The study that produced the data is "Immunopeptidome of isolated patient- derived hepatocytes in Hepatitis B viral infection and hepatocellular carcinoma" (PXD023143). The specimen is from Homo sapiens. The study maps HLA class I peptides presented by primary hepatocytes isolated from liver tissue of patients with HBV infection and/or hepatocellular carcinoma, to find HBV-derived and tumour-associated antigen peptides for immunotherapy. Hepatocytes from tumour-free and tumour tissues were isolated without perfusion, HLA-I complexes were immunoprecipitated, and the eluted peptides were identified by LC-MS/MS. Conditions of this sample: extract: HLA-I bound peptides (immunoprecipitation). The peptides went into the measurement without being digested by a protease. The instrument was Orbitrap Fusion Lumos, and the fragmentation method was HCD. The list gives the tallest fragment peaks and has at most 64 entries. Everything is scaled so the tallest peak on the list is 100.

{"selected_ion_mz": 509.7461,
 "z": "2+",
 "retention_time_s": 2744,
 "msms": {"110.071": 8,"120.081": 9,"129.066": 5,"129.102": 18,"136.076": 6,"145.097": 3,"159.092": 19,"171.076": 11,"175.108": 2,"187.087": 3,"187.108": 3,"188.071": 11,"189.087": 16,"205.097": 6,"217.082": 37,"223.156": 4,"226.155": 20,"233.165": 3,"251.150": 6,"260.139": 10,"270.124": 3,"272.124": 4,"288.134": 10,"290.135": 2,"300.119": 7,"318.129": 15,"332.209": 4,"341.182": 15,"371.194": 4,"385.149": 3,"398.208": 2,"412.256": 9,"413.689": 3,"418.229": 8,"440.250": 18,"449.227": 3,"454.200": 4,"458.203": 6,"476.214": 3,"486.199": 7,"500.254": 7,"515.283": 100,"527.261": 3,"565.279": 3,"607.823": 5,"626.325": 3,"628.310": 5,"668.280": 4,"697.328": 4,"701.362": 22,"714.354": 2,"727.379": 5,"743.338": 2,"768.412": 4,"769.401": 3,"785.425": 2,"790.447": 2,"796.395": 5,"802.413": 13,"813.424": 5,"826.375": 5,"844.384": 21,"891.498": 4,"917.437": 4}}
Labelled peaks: 175.108 is y2 +VG, 290.135 is y3 +D, 418.229 is y4 +K, 515.283 is y5 +P, 701.362 is y6 +W, 802.413 is y7 +T, 917.437 is y8 +D, 217.082 is b2 +TD, 318.129 is b3 +T, 844.384 is b7, 272.124 is y3-H2O, 300.119 is b3-H2O, 486.199 is b4-H2O, 826.375 is b7-H2O, 413.689 is b7-H2O 2+, 189.087 is a2, 226.155 is PK internal, 260.139 is TW-CO internal, 270.124 is TW-H2O internal, 288.134 is TW internal, 341.182 is PKD internal, 440.250 is PKDV internal, 527.261 is WPKD internal, 159.092 is imm. W
Candidates, best first:
* TDTWPKDVG 99%
Modifications: none
Monoisotopic mass: 1017.4767 Da
Explained intensity: 65%
Cleavages seen: 7 of 8
Protein: Hydroxymethylglutaryl-CoA synthase, mitochondrial (HMGCS2, P54868)
Residues: 47-55
Taxon: Homo sapiens
Measured neutral mass: 1017.478 Da